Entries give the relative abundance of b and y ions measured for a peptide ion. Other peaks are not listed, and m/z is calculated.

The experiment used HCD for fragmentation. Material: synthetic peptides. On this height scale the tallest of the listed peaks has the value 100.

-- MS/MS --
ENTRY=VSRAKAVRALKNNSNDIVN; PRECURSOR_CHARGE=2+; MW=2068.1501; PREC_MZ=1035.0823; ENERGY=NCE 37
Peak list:
• 133.061 [1] "y1"
• 187.108 [1] "b2"
• 343.209 [11] "b3"
• 414.246 [2] "b4"
• 542.341 [3] "b5"
• 590.885 [4] "b11²⁺"
• 647.907 [4] "b12²⁺"
• 704.928 [3] "b13²⁺"
• 712.446 [3] "b7"
• 805.466 [8] "b15²⁺"
• 862.979 [100] "b16²⁺"
• 868.548 [2] "b8"
• 919.521 [6] "b17²⁺"
• 969.056 [10] "b18²⁺"
• 1052.669 [4] "b10"

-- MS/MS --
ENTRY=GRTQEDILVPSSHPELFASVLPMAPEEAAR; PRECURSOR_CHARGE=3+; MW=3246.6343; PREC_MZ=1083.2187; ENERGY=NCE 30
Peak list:
• 175.119 [14] "y1"
• 317.193 [5] "y3"
• 672.331 [16] "y6"
• 687.306 [25] "b6"
• 710.863 [7] "b13²⁺"
• 800.390 [8] "b7"
• 823.910 [25] "b15²⁺"
• 880.452 [23] "b16²⁺"
• 913.474 [17] "b8"
• 914.469 [9] "y17²⁺"
• 953.987 [8] "b17²⁺"
• 971.461 [100] "y9"
• 989.505 [19] "b18²⁺"
• 1012.542 [68] "b9"
• 1033.021 [8] "b19²⁺"
• 1082.555 [9] "b20²⁺"
• 1084.546 [40] "y10"
• 1118.557 [14] "y21²⁺"
• 1183.614 [15] "y11"
• 1196.627 [9] "b11"
• 1270.646 [16] "y12"
• 1283.659 [15] "b12"
• 1341.683 [21] "y13"
• 1420.718 [30] "b13"
• 1488.752 [17] "y14"
• 1601.836 [9] "y15"
• 1827.931 [19] "y17"

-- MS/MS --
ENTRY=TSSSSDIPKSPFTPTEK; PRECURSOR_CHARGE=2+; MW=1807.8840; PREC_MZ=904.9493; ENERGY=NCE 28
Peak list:
• 147.113 [4] "y1"
• 189.087 [1] "b2"
• 276.119 [1] "b3"
• 276.155 [4] "y2"
• 363.151 [1] "b4"
• 377.203 [1] "y3"
• 450.183 [1] "b5"
• 474.256 [37] "y4"
• 565.210 [29] "b6"
• 566.306 [5] "y10²⁺"
• 575.304 [8] "y5"
• 622.848 [4] "y11²⁺"
• 678.294 [19] "b7"
• 680.361 [1] "y12²⁺"
• 723.877 [4] "y13²⁺"
• 767.393 [4] "y14²⁺"
• 775.347 [1] "b8"
• 810.909 [12] "y15²⁺"
• 819.425 [21] "y7"
• 854.425 [3] "y16²⁺"
• 906.457 [13] "y8"
• 990.474 [11] "b10"
• 1034.552 [4] "y9"
• 1131.604 [100] "y10"
• 1234.595 [3] "b12"
• 1244.688 [8] "y11"
• 1335.643 [9] "b13"
• 1359.715 [5] "y12"
• 1446.747 [3] "y13"
• 1533.743 [1] "b15"

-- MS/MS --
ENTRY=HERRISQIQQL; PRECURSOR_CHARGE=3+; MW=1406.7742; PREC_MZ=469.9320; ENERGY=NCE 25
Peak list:
• 132.102 [11] "y1"
• 260.160 [4] "y2"
• 454.246 [11] "b7²⁺"
• 510.789 [37] "b8²⁺"
• 574.818 [100] "b9²⁺"
• 638.847 [53] "b10²⁺"

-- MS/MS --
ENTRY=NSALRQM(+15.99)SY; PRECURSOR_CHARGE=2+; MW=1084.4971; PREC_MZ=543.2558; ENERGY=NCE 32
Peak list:
• 182.081 [100] "y1"
• 202.082 [82] "b2"
• 269.113 [57] "y2"
• 273.119 [41] "b3"
• 335.685 [8] "b6²⁺"
• 416.149 [11] "y3"
• 542.305 [28] "b5"
• 670.363 [16] "b6"
• 700.308 [64] "y5"
• 813.392 [87] "y6"
• 817.398 [35] "b7"
• 884.429 [100] "y7"
• 971.461 [19] "y8"

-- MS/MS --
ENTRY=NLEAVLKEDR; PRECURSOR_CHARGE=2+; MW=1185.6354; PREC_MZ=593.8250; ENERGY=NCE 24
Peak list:
• 175.119 [32] "y1"
• 228.134 [73] "b2"
• 290.146 [45] "y2"
• 357.177 [45] "b3"
• 380.222 [1] "y6²⁺"
• 415.740 [20] "y7²⁺"
• 419.188 [24] "y3"
• 428.214 [47] "b4"
• 480.261 [72] "y8²⁺"
• 527.282 [33] "b5"
• 536.803 [34] "y9²⁺"
• 547.283 [46] "y4"
• 640.366 [15] "b6"
• 660.367 [82] "y5"
• 759.436 [51] "y6"
• 768.461 [2] "b7"
• 830.473 [88] "y7"
• 897.504 [28] "b8"
• 959.516 [100] "y8"
• 1012.531 [28] "b9"